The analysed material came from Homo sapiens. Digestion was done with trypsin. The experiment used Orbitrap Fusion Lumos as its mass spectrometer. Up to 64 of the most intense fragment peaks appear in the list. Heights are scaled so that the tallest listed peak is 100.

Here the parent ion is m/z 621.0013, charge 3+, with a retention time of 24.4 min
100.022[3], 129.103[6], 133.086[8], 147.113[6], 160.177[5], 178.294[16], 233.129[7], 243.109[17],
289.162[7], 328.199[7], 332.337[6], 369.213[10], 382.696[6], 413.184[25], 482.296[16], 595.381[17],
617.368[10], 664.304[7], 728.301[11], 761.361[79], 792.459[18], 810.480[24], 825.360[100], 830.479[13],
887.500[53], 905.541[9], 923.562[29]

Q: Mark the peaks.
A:
289.16	y2 +NR
728.30	y5 +YM(+15.99)E
825.36	y6 +P
413.18	y6++
369.21	b4
482.30	b5 +L
595.38	b6 +L
810.48	b8 +SQ
923.56	b9 +L
664.30	y5-CH4SO
761.36	y6-CH4SO
792.46	b8-H2O
905.54	b9-H2O

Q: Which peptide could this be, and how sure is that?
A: SPALLLSQLLPYM(+15.99)ENR, probability 99%

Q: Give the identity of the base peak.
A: m/z 825.360 is labelled y6, which refers to the last 6 residues (PYMENR), charge 1+.

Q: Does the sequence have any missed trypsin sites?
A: The peptide contains none.